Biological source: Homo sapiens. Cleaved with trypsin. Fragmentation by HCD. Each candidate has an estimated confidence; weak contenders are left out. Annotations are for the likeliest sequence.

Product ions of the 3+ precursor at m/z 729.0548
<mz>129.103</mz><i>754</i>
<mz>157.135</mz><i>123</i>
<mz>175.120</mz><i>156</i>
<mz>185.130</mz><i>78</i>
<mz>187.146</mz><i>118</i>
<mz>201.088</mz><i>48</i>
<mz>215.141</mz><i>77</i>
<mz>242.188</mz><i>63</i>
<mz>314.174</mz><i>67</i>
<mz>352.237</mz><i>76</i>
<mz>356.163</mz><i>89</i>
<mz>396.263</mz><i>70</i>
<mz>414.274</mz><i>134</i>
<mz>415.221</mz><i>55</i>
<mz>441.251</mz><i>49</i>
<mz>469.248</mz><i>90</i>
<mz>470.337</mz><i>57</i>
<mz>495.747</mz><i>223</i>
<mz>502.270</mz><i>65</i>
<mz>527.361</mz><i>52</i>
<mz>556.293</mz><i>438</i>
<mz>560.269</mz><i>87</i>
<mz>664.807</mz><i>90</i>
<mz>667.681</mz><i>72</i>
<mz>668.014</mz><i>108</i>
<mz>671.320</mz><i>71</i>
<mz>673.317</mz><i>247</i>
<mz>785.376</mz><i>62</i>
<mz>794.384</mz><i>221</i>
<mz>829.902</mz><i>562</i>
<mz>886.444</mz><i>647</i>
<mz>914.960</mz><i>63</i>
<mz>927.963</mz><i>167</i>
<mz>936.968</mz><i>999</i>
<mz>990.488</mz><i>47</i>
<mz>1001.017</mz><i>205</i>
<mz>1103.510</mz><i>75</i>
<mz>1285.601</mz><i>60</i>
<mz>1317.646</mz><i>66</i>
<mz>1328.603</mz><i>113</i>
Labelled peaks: 157.135 (a2) | 175.120 (y1) | 185.130 (b2) | 187.146 (int. TL-CO) | 201.088 (int. AE) | 215.141 (int. TL) | 242.188 (int. LK) | 314.174 (int. LAE) | 396.263 (b4-H2O) | 414.274 (b4) | 415.221 (int. TLAE) | 495.747 (y7++) | 527.361 (b5) | 556.293 (y4) | 560.269 (y8++) | 664.807 (y10-NH3++) | 667.681 (y16+++) | 668.014 (y16+++ 13C) | 671.320 (y5) | 673.317 (y10++) | 785.376 (y12-H2O++) | 794.384 (y12++) | 829.902 (y13++) | 886.444 (y14++) | 927.963 (y15-H2O++) | 936.968 (y15++) | 990.488 (y7) | 1001.017 (y16++) | 1328.603 (y10-NH3)
Peptide call: ALKTLAELPEEYRDFYAR
ID confidence: secure
Runners-up: n/a
Modified residues: none
Molecular formula: C100H153N25O30
Precursor error: +9.6 ppm
Explained intensity: 79%
Bonds covered: 11 of 17
Residues whose order the peaks leave open: A1-L2, E7-L8, P9-E10, Y12-R13, F15-A17